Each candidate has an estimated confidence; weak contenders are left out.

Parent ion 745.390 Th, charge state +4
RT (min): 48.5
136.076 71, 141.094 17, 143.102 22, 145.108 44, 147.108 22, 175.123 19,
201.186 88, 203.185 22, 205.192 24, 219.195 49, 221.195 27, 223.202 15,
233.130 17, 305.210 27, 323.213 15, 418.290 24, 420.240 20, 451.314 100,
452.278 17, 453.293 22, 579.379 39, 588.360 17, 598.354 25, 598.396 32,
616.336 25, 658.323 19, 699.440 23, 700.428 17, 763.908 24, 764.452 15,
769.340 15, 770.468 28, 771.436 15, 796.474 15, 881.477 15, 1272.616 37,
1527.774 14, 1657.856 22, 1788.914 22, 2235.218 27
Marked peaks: 451.314 y1 +K[iTRAQ8plex], 598.396 y2 +F, 699.440 y3 +T, 770.468 y4 +A, 418.290 b1 +[iTRAQ8plex]-I, 763.908 b10++, 1657.856 b11 +M, 1788.914 b12 +M, 1272.616 y18-NH3++, 771.436 b4-H2O, 136.076 immonium Y, 305.210 whole tag
Ranked matches:
- [iTRAQ8plex]-INQEEQRPVQMMYQEATFK[iTRAQ8plex]	0.90
Modified residues: an iTRAQ 8-plex tag on the N-terminus and an iTRAQ 8-plex tag on K19
Formula: C116[13C]14H208N34[15N]2O39S2
Theoretical neutral mass: 2977.5251 Da
Explained intensity: 38%
Protein: Serpin B9 (SERPINB9, P50453)
Precursor neutral mass: 2977.531 Da
Order taken from the database: N2-Q10, Y13-E15

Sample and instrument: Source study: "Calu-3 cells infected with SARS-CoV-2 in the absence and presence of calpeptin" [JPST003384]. The material is from Homo sapiens. Cell lysate proteins digested and fractionated (apparently cation exchange, CEX fractions); 85 min LC gradient on a TripleTOF 5600. Conditions of this sample: strain: Calu-3; material: cells. Cleavage enzyme: trypsin. Measurements were performed with TripleTOF 5600 as the instrument.